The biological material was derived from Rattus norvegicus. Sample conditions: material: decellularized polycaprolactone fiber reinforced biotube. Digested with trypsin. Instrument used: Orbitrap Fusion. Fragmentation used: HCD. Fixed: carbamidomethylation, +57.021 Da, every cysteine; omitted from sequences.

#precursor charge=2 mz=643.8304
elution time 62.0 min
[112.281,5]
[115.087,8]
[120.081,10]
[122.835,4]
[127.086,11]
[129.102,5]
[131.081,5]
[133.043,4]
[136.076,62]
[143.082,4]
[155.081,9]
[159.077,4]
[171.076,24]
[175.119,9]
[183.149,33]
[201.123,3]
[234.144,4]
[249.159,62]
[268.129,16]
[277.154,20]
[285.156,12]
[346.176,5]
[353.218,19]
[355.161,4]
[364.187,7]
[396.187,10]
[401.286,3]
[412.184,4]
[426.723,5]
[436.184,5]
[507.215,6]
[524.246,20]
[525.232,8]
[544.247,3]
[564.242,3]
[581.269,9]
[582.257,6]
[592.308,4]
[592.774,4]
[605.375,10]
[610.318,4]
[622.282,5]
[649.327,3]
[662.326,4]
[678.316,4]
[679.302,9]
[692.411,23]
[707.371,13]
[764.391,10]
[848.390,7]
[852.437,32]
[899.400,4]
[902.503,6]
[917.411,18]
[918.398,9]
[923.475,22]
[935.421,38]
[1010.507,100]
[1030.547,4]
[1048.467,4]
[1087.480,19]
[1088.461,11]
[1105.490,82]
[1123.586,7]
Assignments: {"imm F": 120.081, "int SA-CO": 131.081, "imm C(cam)": 133.043, "imm Y": 136.076, "int SA": 159.077, "y1": 175.119, "int LS": 201.123, "a2": 249.159, "b2": 277.154, "b3-H2O": 346.176, "b3": 364.187, "y3": 401.286, "y7^2": 426.723, "y5": 605.375, "y6": 692.411, "y7": 852.437, "y8": 923.475, "y9": 1010.507, "y10": 1123.586}
Sequence: YLSACSGFLIR (almost certain)
Calculated monoisotopic mass: 1285.6489 Da; Mass error: -2.1 ppm; Matched intensity: 44%; Precursor neutral mass: 1285.646 Da; Order not shown by the fragments: G7-F8